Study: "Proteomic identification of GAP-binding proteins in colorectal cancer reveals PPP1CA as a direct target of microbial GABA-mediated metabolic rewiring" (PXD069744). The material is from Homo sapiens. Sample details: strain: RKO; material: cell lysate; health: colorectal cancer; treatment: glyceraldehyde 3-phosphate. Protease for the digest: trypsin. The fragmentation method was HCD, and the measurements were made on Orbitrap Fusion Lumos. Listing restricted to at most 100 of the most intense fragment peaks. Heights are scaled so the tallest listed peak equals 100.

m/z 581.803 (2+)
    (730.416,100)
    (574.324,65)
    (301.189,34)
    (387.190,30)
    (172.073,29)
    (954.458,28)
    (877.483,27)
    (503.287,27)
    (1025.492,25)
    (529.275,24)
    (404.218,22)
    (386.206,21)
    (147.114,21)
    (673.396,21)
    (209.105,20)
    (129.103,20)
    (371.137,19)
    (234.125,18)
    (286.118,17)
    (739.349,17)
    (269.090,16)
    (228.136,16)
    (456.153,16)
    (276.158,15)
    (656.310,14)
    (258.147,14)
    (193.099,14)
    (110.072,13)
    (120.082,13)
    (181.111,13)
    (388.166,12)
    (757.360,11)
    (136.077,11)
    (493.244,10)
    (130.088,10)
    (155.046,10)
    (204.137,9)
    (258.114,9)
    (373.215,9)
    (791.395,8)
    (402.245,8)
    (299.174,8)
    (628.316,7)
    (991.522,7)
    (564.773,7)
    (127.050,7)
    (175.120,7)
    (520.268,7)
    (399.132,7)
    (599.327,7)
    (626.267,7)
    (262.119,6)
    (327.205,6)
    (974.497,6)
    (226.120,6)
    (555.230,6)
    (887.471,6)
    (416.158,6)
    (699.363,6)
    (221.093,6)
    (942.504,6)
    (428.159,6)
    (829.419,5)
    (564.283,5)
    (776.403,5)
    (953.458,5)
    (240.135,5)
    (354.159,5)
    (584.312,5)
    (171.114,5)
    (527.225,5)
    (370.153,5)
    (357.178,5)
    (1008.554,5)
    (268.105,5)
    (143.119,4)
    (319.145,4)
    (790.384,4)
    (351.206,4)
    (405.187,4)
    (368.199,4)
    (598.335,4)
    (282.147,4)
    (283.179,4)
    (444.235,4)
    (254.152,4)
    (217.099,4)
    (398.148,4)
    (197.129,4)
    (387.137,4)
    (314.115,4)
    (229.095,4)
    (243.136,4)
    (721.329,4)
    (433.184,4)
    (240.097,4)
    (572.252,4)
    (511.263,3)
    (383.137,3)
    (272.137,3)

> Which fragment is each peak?
147.11 y1
276.16 y2
404.22 y3
503.29 y4
574.32 y5
673.40 y6
730.42 y7
877.48 y8
991.52 y9
172.07 b2
286.12 b3
433.18 b4
129.10 y1-H2O
130.09 y1-NH3
258.15 y2-H2O
386.21 y3-H2O
387.19 y3-NH3
974.50 y9-NH3
155.05 b2-NH3
268.11 b3-H2O
269.09 b3-NH3
416.16 b4-NH3
572.25 b6-NH3
143.12 int(VA-CO)
171.11 int(VA)
228.14 int(VQ)
229.10 int(NN)
234.13 int(NF-CO)
262.12 int(NF)
299.17 int(AVQ)
319.15 int(NFG)
327.21 int(GVAV)
357.18 int(VQE)
120.08 imm. F

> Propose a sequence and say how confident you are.
1. GNNFGVAVQEK (very strong)

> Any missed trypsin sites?
No missed cleavages.